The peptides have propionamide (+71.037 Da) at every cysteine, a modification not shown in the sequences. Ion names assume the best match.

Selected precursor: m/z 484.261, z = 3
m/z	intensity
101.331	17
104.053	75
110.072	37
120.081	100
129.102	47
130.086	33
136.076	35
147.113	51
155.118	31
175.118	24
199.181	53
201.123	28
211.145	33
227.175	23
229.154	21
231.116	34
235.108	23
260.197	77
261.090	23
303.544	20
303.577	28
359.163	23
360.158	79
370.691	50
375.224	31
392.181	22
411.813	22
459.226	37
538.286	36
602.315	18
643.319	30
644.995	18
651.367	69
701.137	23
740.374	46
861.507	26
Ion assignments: y1 +K = 147.113; y2 +L = 260.197; y3 +D = 375.224; y4 +Y = 538.286; y5 +L = 651.367; y7 +PL = 861.507; b2 +VM = 231.116; b3 +E = 360.158; b4 +V = 459.226; y1-18 = 129.102; y1-17 = 130.086; y10-17^2 = 602.315; internal-LL-28 = 199.181; internal-PL = 211.145; internal-LL = 227.175; internal-ME = 261.090; internal-LYD = 392.181; immonium M = 104.053; immonium Y = 136.076
Leading candidate: VMEVMPLLYDLK - 99%
Calculated mass: 1449.7611 Da
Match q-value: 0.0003
Observed mass: 1449.761 Da

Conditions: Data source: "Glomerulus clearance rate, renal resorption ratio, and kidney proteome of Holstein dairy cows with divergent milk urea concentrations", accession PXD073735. Taxon: Bos taurus. Sample details: strain: German Holstein; material: kidney cortex and medulla; medium: total mixed ration, 15% crude protein. Proteins were subjected to digestion with trypsin. Recorded on Q Exactive HF.